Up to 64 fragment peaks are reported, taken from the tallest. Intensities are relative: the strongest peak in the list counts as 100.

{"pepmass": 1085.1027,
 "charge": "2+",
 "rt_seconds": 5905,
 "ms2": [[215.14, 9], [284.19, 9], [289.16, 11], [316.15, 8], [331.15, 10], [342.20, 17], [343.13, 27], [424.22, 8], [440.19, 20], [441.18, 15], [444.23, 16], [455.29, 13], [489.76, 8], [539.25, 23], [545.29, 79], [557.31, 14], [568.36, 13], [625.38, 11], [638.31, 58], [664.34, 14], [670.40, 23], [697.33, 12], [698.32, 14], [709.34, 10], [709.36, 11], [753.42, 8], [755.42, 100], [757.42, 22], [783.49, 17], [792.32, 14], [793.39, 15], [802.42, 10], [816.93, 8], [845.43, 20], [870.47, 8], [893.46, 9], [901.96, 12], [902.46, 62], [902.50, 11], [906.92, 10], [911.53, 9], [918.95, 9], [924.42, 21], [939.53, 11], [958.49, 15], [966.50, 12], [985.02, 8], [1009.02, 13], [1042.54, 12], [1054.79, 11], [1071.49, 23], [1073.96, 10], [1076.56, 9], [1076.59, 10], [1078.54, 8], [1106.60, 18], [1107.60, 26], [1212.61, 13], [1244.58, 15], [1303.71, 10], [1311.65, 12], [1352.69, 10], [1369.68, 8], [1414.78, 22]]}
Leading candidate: LIGLC[+57.0215]LLQNELFPLPLC[+57.0215]R
Match probability: 90%
Modifications: carbamidomethylation on C5 and carbamidomethylation on C17 | Elemental formula: C99H165N25O25S2 | Calculated monoisotopic mass: 2168.1850 Da | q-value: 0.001 | Measured neutral mass: 2168.191 Da | Residues whose order the peaks leave open: L1-G3, L4-C5, N9-L11, P13-L14, P15-R18
Fragment annotation: b3 at 284.19; GLC[+57.0215] internal at 331.15; IGLC[+57.0215] internal at 444.23; y4 at 545.29; b5 at 557.31; b6 at 670.40; y6 at 755.42; b7 at 783.49; y7 at 902.50; b8 at 911.53; prec-17^2 at 1076.59; y11-17 at 1369.68; b12 at 1414.78

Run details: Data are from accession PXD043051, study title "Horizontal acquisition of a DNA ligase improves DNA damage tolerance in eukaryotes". Taxon: Adineta vaga. Recorded for this sample: material: whole animal soluble protein extract. Cleavage enzyme: trypsin. The measurements were made on timsTOF Pro.